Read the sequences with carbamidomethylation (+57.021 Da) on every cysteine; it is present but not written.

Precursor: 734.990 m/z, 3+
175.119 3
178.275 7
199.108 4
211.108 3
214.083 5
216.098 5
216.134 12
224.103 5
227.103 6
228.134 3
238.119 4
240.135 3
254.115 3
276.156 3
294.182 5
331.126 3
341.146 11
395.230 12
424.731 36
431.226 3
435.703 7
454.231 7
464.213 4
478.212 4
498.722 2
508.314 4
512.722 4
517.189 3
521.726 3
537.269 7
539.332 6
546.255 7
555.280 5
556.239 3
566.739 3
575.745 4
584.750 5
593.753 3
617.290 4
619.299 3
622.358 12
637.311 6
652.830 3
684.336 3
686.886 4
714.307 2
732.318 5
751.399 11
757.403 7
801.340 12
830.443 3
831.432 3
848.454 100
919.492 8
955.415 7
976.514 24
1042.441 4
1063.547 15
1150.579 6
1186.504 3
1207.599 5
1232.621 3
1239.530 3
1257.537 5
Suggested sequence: SKSQDADS[Phospho]PGSSGAPENLTFK (0.99)
Mods: phosphorylation on S8
Chemical formula: C88H140N25O39P
Monoisotopic mass: 2201.9478 Da
Matched intensity: 75%
Backbone bonds with an ion: 17 of 20
Ions assigned:
848.454: y7
424.731: y7^2
976.514: y9
1063.547: y10
216.134: b2
395.230: y3
801.340: b8-H3PO4
622.358: y5
341.146: int. PEN
751.399: y6
919.492: y8
546.255: b5
454.231: int. PENL
227.103: int. PE
1150.579: y11
1257.537: b14-H3PO4
216.098: int. SQ
732.318: b7
294.182: y2
1207.599: y12
555.280: int. PENLT
508.314: y4
199.108: b2-NH3
617.290: b6
478.212: b10-H3PO4^2
1042.441: b11-H3PO4
652.830: y13^2
830.443: y7-H2O
593.753: b13-H3PO4^2
521.726: b11-H3PO4^2
1186.504: b13-H3PO4
331.126: int. SQD
431.226: b4
228.134: int. NL
831.432: y7-NH3
714.307: b7-H2O

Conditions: Species listed for the study: Saccharomyces cerevisiae and Homo sapiens. Recorded for this sample: extract: phosphopeptides (Fe(III)-IMAC enrichment). Spectra from Orbitrap Fusion Lumos.